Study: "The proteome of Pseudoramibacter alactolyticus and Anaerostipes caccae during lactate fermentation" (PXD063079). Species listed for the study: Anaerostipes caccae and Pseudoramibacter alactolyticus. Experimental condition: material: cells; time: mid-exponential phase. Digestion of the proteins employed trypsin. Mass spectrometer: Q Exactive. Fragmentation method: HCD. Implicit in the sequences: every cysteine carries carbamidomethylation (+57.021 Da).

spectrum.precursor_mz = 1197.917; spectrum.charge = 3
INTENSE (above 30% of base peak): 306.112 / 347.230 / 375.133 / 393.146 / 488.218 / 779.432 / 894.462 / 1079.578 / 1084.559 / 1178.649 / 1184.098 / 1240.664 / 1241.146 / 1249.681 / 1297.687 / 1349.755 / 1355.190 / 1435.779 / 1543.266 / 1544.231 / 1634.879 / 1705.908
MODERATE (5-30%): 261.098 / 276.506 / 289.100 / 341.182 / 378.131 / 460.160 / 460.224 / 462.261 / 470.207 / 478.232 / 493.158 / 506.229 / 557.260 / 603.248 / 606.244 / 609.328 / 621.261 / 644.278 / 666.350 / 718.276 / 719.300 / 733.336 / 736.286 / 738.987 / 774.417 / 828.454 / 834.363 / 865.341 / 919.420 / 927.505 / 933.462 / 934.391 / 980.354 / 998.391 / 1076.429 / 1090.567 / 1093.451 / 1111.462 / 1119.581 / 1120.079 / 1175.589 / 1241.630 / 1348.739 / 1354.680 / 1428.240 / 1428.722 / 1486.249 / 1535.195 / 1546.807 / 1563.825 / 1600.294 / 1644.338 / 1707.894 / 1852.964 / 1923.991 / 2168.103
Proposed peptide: TGM[Oxidation]SIDDFDLIEANEAFAAQSVAVGKDLGFDLSK as its M+1 isotope (0.55); TGM[Oxidation]SIDDFDLIEAN[Deamidated]EAFAAQSVAVGKDLGFDLSK (0.25)
Precursor neutral mass: 3590.729 Da (M+1 peak)
Peak identities (top candidate): 347.230 (y3 +LSK); 462.261 (y4 +D); 609.328 (y5 +F); 666.350 (y6 +G); 779.432 (y7 +L); 894.462 (y8 +D); 1079.578 (y10 +GK); 1178.649 (y11 +V); 1249.681 (y12 +A); 1348.739 (y13 +V); 1435.779 (y14 +S); 1563.825 (y15 +Q); 1634.879 (y16 +A); 1705.908 (y17 +A); 1852.964 (y18 +F); 1923.991 (y19 +A); 1119.581 (y22^2 +ANE); 1184.098 (y23^2 +E); 1354.680 (y26^2 +DLI); 1428.240 (y27^2 +F); 1543.266 (y29^2 +DD); 306.112 (b3 +TGM[Oxidation]); 393.146 (b4 +S); 506.229 (b5 +I); 621.261 (b6 +D); 736.286 (b7 +D); 998.391 (b9 +FD); 1111.462 (b10 +L); 1546.807 (y15-NH3); 1175.589 (y23-NH3^2); 375.133 (b4-H2O); 488.218 (b5-H2O); 557.260 (b6-CH4SO); 603.248 (b6-H2O); 718.276 (b7-H2O); 865.341 (b8-H2O); 980.354 (b9-H2O); 1093.451 (b10-H2O); 478.232 (a5); 378.131 (internal DDF); 493.158 (internal DDFD); 1120.079 (y22^2 M+1); 1355.190 (y26^2 M+1)